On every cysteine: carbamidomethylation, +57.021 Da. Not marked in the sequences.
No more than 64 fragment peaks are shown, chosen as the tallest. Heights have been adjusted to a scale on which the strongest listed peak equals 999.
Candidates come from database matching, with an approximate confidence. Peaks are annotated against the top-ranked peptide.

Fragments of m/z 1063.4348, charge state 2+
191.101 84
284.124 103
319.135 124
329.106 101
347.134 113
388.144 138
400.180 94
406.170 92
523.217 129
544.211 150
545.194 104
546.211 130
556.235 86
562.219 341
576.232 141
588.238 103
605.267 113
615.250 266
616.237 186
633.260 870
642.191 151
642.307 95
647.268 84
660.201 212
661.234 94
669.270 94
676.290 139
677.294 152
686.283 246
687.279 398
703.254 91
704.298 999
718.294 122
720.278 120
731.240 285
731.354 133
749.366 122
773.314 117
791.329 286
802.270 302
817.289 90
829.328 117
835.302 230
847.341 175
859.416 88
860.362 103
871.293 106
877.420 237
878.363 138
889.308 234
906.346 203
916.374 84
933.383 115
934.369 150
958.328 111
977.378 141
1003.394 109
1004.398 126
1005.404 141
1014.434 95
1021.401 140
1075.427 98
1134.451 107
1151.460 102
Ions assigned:
y2 191.101
y8 749.366
y9 877.420
b6 660.201
b7 731.240
b8 802.270
b9 889.308
y8-18 731.354
y9-18 859.416
b4-98 347.134
b6-98 562.219
b6-18 642.191
b7-98 633.260
b8-98 704.298
b9-98 791.329
b9-18 871.293
b10-98 878.363
b10-18 958.328
b13-98 1151.460
prec-98(2+) 1014.434
internal QGSD 388.144
Peptide: GGS[+79.9663]YSQAASSN[+0.9840]SAQGSDVSLTA
Match probability: 0.70
Next best: GGS[+79.9663]YSQAASSNSAQGSDVSLTA selected as M+1 (prob. 0.10); GGSYS[+79.9663]QAASSNSAQGSDVSLTA selected as M+1 (prob. 0.05)
From protein: Putative HLA class I histocompatibility antigen, alpha chain H (HLA-H, P01893); Taxon: Homo sapiens

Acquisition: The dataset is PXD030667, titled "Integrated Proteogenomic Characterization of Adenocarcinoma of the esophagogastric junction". The sample was sourced from Homo sapiens. Peptides were generated by digestion with trypsin. Data were collected on autoflex.